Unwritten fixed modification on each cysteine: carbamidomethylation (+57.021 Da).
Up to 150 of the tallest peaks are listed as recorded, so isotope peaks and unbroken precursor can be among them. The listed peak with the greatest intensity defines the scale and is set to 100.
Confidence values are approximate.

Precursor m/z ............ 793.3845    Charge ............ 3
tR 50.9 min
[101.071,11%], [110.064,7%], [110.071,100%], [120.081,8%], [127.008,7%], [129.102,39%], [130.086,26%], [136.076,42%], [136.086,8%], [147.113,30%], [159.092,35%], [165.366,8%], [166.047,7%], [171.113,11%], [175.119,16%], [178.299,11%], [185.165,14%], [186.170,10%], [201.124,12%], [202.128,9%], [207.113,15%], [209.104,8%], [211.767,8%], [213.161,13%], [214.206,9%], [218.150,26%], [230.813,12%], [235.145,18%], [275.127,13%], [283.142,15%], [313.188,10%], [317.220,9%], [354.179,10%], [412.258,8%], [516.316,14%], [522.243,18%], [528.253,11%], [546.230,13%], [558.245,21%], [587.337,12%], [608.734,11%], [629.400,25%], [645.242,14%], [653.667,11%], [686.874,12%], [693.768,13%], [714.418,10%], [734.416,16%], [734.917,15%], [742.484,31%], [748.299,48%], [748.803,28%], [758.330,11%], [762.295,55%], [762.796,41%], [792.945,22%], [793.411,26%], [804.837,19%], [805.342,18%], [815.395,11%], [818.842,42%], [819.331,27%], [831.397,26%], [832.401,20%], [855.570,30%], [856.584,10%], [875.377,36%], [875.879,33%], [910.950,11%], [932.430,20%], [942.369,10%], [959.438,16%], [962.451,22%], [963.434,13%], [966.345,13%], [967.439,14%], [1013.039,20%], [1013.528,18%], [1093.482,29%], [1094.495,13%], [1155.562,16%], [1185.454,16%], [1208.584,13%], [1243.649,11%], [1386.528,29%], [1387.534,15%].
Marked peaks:
110.071 imm(H)
762.295 b13++
818.842 b14++
762.796 b13++ iso1
129.102 y1-H2O+
875.377 b15++
159.092 imm(W)
875.879 b15++ iso1
742.484 y7+
147.113 y1+
855.570 y8+
1386.528 b12+
218.150 y2+
130.086 y1-NH3+
629.400 y6+
558.245 b4+
1185.454 b9+
207.113 a2+
1387.534 b12+ iso1
516.316 y5+
967.439 b17++
693.768 b12++
275.127 internal-HH
201.124 y2-NH3+
101.071 imm(Q)
910.950 y17++
171.113 internal-VA
313.188 internal-IAQ
317.220 y3+
412.258 internal-IAQV
120.081 imm(F)
Rank 1: SFWHHDMEDSGGHLIIAQVAK
Chance of being right: 99%
Also possible: n/a
Mods: none
Elemental formula: C106H156N30O31S
Calculated monoisotopic mass: 2377.1273 Da
Mass error: +1.8 ppm
Cleavages seen: 11 of 20
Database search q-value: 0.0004
Measured neutral mass: 2377.132 Da

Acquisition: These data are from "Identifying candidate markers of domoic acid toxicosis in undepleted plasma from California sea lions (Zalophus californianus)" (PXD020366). Organism of origin: Zalophus californianus. The sample: material: plasma, undepleted. Proteolysis was carried out with trypsin. Data were collected on Orbitrap Fusion Lumos.